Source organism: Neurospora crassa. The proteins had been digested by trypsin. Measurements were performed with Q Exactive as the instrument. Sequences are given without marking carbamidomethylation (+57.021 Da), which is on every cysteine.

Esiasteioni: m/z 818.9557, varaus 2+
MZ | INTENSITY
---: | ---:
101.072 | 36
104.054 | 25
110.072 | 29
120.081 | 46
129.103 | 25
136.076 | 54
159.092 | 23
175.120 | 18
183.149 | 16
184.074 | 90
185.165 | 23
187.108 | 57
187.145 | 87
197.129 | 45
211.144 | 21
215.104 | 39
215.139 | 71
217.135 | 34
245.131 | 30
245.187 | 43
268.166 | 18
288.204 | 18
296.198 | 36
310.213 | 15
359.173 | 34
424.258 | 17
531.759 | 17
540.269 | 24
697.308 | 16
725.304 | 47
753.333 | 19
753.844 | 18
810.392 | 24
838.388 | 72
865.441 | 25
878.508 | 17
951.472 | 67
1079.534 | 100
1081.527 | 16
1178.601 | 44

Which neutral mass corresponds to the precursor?
1635.897 Da; that is (m/z − 1.00728) times 2.

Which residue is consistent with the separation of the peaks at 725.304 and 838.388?
The gap comes to 113.084. The residue that fits is leucine or isoleucine (L/I), residue mass 113.084.

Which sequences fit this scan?
DVMQNHLLQVLTLL - 99%

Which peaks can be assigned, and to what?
{"y2+": 245.19, "b2+": 215.10, "b6+": 725.30, "b7+": 838.39, "b8+": 951.47, "b9+": 1079.53, "b9++": 540.27, "b10+": 1178.60, "b9-NH3++": 531.76, "a2+": 187.11, "a6+": 697.31, "a7+": 810.39, "internal VMQ": 359.17, "immonium Q": 101.07, "immonium M": 104.05, "immonium H": 110.07}